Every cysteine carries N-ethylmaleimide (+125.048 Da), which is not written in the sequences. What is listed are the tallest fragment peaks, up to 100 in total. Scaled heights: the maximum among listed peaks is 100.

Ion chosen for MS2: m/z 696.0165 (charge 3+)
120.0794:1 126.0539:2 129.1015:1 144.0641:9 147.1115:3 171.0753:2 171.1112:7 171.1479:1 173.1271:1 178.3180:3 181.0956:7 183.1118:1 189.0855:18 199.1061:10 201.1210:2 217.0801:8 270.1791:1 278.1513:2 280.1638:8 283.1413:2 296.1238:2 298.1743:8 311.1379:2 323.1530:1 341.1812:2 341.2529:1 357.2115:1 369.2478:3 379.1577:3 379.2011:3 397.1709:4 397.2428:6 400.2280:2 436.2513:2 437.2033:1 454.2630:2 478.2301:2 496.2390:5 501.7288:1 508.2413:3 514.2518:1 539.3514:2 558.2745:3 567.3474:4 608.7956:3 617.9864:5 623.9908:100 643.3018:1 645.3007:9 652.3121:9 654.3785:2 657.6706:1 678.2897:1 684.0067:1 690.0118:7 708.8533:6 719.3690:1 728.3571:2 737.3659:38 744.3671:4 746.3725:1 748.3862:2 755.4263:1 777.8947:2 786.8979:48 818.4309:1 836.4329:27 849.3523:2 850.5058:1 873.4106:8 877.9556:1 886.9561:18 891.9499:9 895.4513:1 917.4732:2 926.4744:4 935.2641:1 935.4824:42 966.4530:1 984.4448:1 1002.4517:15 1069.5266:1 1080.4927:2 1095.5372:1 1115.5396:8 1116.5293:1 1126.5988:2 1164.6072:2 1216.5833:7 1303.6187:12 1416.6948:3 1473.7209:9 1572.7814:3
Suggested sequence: DTPTVVGLSTLEEVHETMK - very high, 99%
Elemental formula: C89H148N22O33S | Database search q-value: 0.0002 | Protein: Aldo/keto reductase family-domain containing protein (FGENESH: predicted gene_9.390, A0A0K3CJT2) | Location: 335-353 | Taxon: Rhodotorula toruloides | Neutral mass: 2085.028 Da | Stretches of unproven order: none
Peak labels: 129.10 = y1-H2O, 147.11 = y1, 171.11 = internal-GL, 173.13 = internal-TV-CO, 181.10 = y3-H2O²⁺, 183.11 = internal-TV-H2O, 189.09 = a2, 199.11 = internal-TP, 201.12 = internal-TV, 217.08 = b2, 270.18 = internal-VGL, 278.15 = y2, 280.16 = internal-PTV-H2O, 296.12 = b3-H2O, 298.17 = internal-PTV, 323.15 = y5²⁺, 357.21 = internal-TVVG, 369.25 = internal-VVGL, 379.20 = y3, 397.17 = b4-H2O, 397.24 = internal-PTVV, 437.20 = y7²⁺, 454.26 = internal-PTVVG, 496.24 = b5-H2O, 501.73 = y8²⁺, 508.24 = y4, 514.25 = b5, 558.27 = y9²⁺, 567.35 = internal-PTVVGL, 608.80 = y10²⁺, 623.99 = y17³⁺, 643.30 = y11-H2O²⁺, 645.30 = y5, 652.31 = y11²⁺, 657.67 = y18³⁺, 690.01 = p-H2O³⁺, 708.85 = y12²⁺, 728.36 = y13-H2O²⁺, 737.37 = y13²⁺, 744.37 = y6, 777.89 = y14-H2O²⁺, 786.90 = y14²⁺, 836.43 = y15²⁺, 873.41 = y7, 877.96 = y16-H2O²⁺, 886.96 = y16²⁺, 926.47 = y17-H2O²⁺, 935.48 = y17²⁺, 984.44 = y8-H2O, 1002.45 = y8, 1115.54 = y9, 1216.58 = y10, 1303.62 = y11, 1416.69 = y12, 1473.72 = y13, 1572.78 = y14

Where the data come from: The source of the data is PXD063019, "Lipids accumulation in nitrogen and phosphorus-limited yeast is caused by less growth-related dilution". Species in the dataset: Yarrowia lipolytica and Rhodotorula toruloides. Sample conditions: strain: IFO0880; material: cells; method: label-free data-dependent acquisition, Orbitrap Fusion Lumos. The protease here was trypsin. The peptide ions were fragmented by HCD.